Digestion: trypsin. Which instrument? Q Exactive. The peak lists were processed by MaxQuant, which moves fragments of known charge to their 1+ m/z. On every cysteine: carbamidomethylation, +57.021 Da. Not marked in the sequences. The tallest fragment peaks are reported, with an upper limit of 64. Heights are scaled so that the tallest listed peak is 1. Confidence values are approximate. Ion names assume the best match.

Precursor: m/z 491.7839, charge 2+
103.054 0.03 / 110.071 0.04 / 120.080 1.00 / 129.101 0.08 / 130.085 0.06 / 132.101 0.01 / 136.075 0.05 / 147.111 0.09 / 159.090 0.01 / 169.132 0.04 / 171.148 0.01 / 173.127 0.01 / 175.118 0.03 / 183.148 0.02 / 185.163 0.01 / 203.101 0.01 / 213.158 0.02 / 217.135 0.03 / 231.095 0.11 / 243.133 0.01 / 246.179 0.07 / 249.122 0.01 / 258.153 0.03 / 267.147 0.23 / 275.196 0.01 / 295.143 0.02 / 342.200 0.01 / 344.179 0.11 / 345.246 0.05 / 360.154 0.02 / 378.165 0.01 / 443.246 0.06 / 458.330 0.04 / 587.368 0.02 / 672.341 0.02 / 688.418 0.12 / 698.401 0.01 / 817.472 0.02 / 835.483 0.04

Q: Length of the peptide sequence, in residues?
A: Peptide length = 8 residues.

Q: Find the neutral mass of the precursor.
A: The m/z less the proton mass (1.00728), all multiplied by 2, is 981.553 Da.

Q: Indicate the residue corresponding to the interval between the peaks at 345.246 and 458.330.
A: Difference 113.084, in line with leucine or isoleucine (L/I) (residue mass 113.084).

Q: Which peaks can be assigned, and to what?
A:
  147.111 y1
  246.179 y2
  345.246 y3
  458.330 y4
  587.368 y5
  688.418 y6
  835.483 y7
  295.143 b2
  129.101 y1-H2O
  130.085 y1-NH3
  817.472 y7-H2O
  267.147 a2
  185.163 internal IV-CO
  203.101 internal TE-CO
  213.158 internal IV
  231.095 internal TE
  243.133 internal EI
  249.122 internal FT
  342.200 internal EIV
  344.179 internal TEI
  360.154 internal FTE-H2O
  378.165 internal FTE
  443.246 internal TEIV
  120.080 imm. F

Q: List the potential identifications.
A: {"FFTEIVVK": "99%"}

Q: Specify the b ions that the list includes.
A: b2.

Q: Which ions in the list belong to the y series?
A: y1, y2, y3, y4, y5, y6 and y7.

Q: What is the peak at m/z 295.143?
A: That peak, m/z 295.143, is b2: the first 2 residues (FF), charge 1+.

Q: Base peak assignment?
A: Assignment for m/z 120.080: imm. F, i.e. the immonium ion of phenylalanine.